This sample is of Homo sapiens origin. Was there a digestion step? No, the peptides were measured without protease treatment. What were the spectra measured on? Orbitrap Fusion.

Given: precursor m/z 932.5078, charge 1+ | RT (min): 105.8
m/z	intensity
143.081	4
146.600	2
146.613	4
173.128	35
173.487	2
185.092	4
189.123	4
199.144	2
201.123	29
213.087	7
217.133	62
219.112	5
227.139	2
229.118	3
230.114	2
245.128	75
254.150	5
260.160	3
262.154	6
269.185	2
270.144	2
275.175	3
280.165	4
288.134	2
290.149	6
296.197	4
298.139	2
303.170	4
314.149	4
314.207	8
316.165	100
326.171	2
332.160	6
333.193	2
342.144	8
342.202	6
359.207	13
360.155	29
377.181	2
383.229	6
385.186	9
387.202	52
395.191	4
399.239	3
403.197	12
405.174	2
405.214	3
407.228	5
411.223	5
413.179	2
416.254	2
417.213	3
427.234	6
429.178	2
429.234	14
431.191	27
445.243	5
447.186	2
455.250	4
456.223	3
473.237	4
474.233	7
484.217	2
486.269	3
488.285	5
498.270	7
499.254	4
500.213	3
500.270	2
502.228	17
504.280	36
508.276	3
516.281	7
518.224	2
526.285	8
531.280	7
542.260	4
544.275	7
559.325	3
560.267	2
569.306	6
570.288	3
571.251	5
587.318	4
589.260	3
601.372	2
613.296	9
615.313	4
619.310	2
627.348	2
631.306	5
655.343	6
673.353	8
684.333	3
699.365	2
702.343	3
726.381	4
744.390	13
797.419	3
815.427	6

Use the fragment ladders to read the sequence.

Precursor m/z = 932.5078, charge = 1+, neutral mass = 931.501 Da.

y ions, from the C-terminus, starting at water plus a proton (19.018):
y2 189.123: +170.105 = a gap that fits A + V, or G + L/I (order open)
y3 260.160: +71.037 = A
y4 407.228: +147.068 = F
y5 504.280: +97.052 = P
y6 619.310: +115.030 = D
Step from the last y ion to MH+: 313.20 = a gap of unknown composition

b ions: N-terminus first, starting mass one proton (1.007):
b2 201.123: +200.116 = a gap that fits L/I + S, or T + V (order open)
b3 314.207: +113.084 = L/I
b4 429.234: +115.027 = D
b5 526.285: +97.051 = P
b6 673.353: +147.068 = F
b7 744.390: +71.037 = A
b8 815.427: +71.037 = A
Between the last b ion and the whole peptide (MH+ - H2O): 99.07 = V

From these steps alone: [200.116]LDPFAAV. Any L could be I.

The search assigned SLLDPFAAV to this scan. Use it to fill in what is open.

200.116 Da is SL, whose residues add up to 200.116.
Its calculated mass is 931.501 Da, and the precursor gives 931.501.

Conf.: 99%
Identified fragments: int. PFA = 316.165, int. PFAA = 387.202, y5+ = 504.280, a2+ = 173.128, int. DPF = 360.155, b2+ = 201.123, int. DPFA = 431.191, b4+ = 429.234, b7+ = 744.390, b3+ = 314.207, b5+ = 526.285, b6+ = 673.353, int. FAA = 290.149, b8+ = 815.427, int. LLD = 342.202, b6-H2O+ = 655.343, y4+ = 407.228, b4-H2O+ = 411.223, b7-H2O+ = 726.381, y2+ = 189.123, int. LDPF = 473.237, y3+ = 260.160, b5-H2O+ = 508.276, b8-H2O+ = 797.419, y6+ = 619.310, int. LDP = 326.171